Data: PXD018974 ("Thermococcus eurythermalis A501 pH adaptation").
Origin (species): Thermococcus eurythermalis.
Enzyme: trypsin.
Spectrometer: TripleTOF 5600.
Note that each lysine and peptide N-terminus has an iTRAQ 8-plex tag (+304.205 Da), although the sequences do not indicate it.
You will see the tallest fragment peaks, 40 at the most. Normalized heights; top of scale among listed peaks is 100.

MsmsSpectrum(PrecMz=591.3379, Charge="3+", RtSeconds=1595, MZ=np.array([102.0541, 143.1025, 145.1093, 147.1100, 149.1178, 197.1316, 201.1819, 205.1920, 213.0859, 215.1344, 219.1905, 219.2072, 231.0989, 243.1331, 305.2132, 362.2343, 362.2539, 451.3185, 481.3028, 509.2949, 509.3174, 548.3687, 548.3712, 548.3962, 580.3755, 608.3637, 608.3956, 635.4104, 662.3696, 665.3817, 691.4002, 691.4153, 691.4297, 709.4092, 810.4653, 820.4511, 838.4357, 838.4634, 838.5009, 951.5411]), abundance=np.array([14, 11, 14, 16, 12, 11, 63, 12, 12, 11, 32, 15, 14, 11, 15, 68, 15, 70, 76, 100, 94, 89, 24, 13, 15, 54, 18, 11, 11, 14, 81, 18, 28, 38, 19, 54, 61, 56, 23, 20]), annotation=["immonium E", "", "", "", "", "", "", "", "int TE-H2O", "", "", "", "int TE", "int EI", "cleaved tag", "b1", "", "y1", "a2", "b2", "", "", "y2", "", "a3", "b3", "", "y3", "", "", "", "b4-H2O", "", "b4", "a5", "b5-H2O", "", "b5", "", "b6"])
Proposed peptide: GFVTEIEGSPK
Confidence: almost certain
Not ruled out: none
Modified residues: only the fixed ones | Error: -3.3 ppm | Explained intensity: 52% | Precursor neutral mass: 1770.992 Da